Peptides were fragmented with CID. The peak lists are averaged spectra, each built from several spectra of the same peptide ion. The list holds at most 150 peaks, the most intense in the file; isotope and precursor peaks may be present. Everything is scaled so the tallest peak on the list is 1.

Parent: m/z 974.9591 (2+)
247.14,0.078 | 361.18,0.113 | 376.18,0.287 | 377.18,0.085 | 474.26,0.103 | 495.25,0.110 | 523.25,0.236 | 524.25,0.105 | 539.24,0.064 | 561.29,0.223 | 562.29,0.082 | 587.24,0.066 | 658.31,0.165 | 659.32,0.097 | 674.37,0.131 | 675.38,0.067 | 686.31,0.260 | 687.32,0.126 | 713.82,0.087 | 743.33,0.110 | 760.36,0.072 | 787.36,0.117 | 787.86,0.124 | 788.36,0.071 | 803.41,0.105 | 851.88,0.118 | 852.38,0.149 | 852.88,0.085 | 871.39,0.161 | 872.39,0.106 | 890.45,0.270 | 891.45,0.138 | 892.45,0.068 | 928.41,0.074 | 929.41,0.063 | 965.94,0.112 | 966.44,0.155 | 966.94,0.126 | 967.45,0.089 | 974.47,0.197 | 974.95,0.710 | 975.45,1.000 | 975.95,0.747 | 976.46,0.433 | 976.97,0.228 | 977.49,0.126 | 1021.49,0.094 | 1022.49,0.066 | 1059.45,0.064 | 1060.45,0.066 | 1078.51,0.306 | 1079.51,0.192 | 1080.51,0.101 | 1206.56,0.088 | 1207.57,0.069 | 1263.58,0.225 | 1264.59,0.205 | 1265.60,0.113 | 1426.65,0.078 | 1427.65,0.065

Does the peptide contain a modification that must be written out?
The answer is no.

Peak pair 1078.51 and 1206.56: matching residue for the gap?
The gap comes to 128.05. The residue that fits is glutamine (Q), residue mass 128.06.

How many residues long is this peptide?
Its length is 17 residues.

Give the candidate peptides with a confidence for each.
1. FVEFYGQGMSELSLADR (near certain)

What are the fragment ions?
247.14 [b2]; 361.18 [y3]; 376.18 [b3]; 377.18 [b3 isotope]; 474.26 [y4]; 495.25 [a4]; 523.25 [b4]; 524.25 [b4 isotope]; 539.24 [int(VEFY)]; 561.29 [y5]; 562.29 [y5 isotope]; 658.31 [a5]; 659.32 [a5 isotope]; 674.37 [y6]; 675.38 [y6 isotope]; 686.31 [b5]; 687.32 [b5 isotope]; 713.82 [y13 2+]; 743.33 [b6]; 787.36 [y14 2+]; 787.86 [y14 2+ isotope]; 788.36 [y14 2+ 2nd isotope]; 803.41 [y7]; 851.88 [y15 2+]; 852.38 [y15 2+ isotope]; 852.88 [y15 2+ 2nd isotope]; 871.39 [b7]; 872.39 [b7 isotope]; 890.45 [y8]; 891.45 [y8 isotope]; 892.45 [y8 2nd isotope]; 928.41 [b8]; 929.41 [b8 isotope]; 965.94 [precursor-H2O 2+]; 966.44 [precursor-H2O 2+ isotope]; 966.94 [precursor-H2O 2+ 2nd isotope]; 967.45 [precursor-H2O 2+ 3rd isotope]; 974.95 [precursor 2+]; 975.45 [precursor 2+ isotope]; 975.95 [precursor 2+ 2nd isotope]; 976.46 [precursor 2+ 3rd isotope]; 1021.49 [y9]; 1022.49 [y9 isotope]; 1059.45 [b9]; 1060.45 [b9 isotope]; 1078.51 [y10]; 1079.51 [y10 isotope]; 1080.51 [y10 2nd isotope]; 1206.56 [y11]; 1207.57 [y11 isotope]; 1263.58 [y12]; 1264.59 [y12 isotope]; 1265.60 [y12 2nd isotope]; 1426.65 [y13]; 1427.65 [y13 isotope]

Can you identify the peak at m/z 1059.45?
What appears at m/z 1059.45 is b9, namely the first 9 residues (FVEFYGQGM), charge 1+.

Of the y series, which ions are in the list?
y3, y4, y5, y6, y7, y8, y9, y10, y11, y12, y13, y14 and y15.

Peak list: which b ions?
b2, b3, b4, b5, b6, b7, b8 and b9.